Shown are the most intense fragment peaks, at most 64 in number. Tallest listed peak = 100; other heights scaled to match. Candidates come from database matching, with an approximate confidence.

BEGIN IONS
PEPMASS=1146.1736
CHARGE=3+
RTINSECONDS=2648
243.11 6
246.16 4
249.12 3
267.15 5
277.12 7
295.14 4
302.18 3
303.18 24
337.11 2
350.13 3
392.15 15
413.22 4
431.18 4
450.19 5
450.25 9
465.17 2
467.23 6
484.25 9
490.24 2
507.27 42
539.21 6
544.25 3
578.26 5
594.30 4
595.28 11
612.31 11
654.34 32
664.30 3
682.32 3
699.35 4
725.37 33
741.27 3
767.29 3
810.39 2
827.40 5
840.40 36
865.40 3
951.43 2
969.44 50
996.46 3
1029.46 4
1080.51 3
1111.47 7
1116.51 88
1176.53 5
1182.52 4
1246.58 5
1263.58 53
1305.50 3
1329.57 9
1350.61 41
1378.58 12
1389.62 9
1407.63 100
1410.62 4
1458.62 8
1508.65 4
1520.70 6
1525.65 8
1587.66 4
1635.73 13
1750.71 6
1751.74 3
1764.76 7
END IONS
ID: GLNQAGASQSDFSDFFEDLGSFFEDAFGFGAR
Conf.: 99%
Formula: C155H210N38O52; Theoretical neutral mass: 3435.4956 Da; Precursor mass error: +1.0 ppm; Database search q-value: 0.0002; Precursor neutral mass: 3435.499 Da; Order taken from the database: G1-Q4, G6-A7, S10-D11, S21-F22, A31-R32
Fragment ions:
- 246.16: y2
- 303.18: y3
- 450.25: y4
- 507.27: y5
- 654.34: y6
- 725.37: y7
- 840.40: y8
- 969.44: y9
- 1116.51: y10
- 1350.61: y12
- 1407.63: y13
- 1520.70: y14
- 1635.73: y15
- 1764.76: y16
- 413.22: b4
- 484.25: b5
- 612.31: b7
- 699.35: b8
- 827.40: b9
- 1029.46: b11
- 1176.53: b12
- 1263.58: b13
- 1378.58: b14
- 1525.65: b15
- 490.24: y5-NH3
- 951.43: y9-H2O
- 1389.62: y13-H2O
- 267.15: b3-H2O
- 467.23: b5-NH3
- 594.30: b7-H2O
- 595.28: b7-NH3
- 682.32: b8-NH3
- 1508.65: b15-NH3
- 243.11: NQ internal
- 249.12: FE-CO internal
- 277.12: FE internal
- 295.14: FF internal
- 350.13: SDF internal
- 392.15: FED internal
- 539.21: DFFE internal

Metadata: The sample: organism: Helicobacter pylori. The peptides come from proteins digested with trypsin.